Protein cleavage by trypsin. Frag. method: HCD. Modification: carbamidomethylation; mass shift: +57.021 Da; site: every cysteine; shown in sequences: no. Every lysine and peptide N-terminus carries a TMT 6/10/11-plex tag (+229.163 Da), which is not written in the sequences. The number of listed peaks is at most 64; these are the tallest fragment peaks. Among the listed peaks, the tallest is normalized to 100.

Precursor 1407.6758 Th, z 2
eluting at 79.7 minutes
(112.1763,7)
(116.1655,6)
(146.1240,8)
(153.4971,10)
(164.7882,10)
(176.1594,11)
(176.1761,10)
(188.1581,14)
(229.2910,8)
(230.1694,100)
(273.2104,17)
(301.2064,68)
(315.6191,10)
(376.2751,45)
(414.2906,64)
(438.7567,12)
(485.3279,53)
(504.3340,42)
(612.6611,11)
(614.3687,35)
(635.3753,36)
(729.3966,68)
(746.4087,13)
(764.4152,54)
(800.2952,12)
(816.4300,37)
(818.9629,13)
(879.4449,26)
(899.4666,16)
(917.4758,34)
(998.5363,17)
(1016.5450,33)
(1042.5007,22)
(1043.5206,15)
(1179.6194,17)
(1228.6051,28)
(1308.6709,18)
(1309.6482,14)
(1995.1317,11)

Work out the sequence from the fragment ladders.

Neutral precursor mass: 2813.337 Da, from m/z 1407.6758 at charge 2+.

With water plus a proton (19.018) as the starting point, the y ladder from the C-terminus reads:
y1 376.2751: +357.2573 = K(+229.16)
y2 504.3340: +128.0589 = Q
y3 635.3753: +131.0413 = M
y4 764.4152: +129.0399 = E
y5 879.4449: +115.0297 = D
y6 1042.5007: +163.0558 = Y
y8 1228.6051: +186.1044 = a gap, perhaps S + V
Interval from the last y ion to the full peptide (MH+): 1585.74 = a gap, not read here

b series, N-terminal residue first, counted from a proton (1.007):
b1 301.2064: +300.1991 = A with the terminal +229.16
b2 414.2906: +113.0842 = L/I
b3 485.3279: +71.0373 = A
b4 614.3687: +129.0408 = E
b5 729.3966: +115.0279 = D
b6 816.4300: +87.0334 = S
b7 917.4758: +101.0458 = T
b8 1016.5450: +99.0692 = V

Between the cleavages of b 1016.5450 and y 1228.6051, by the precursor mass: 570.20 = a gap, not read here

The steps fix ALAEDSTV{570.20}{186.1044}YDEMQK, where a mass stands for residues that they leave open. Mass does not tell L from I, so L stands for either.

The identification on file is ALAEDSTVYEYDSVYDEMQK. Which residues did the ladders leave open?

YEYD accounts for the 570.20 gap (calc. 570.196).
SV accounts for the 186.1044 gap (calc. 186.100).
Total: 2813.336 Da calculated, 2813.337 Da from the precursor.

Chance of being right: 0.99
Assigned peaks: 230.1694 intact tag; 273.2104 a1; 301.2064 b1; 376.2751 y1; 414.2906 b2; 485.3279 b3; 504.3340 y2; 614.3687 b4; 635.3753 y3; 729.3966 b5; 746.4087 y4-H2O; 764.4152 y4; 816.4300 b6; 879.4449 y5; 899.4666 b7-H2O; 917.4758 b7; 998.5363 b8-H2O; 1016.5450 b8; 1042.5007 y6; 1228.6051 y8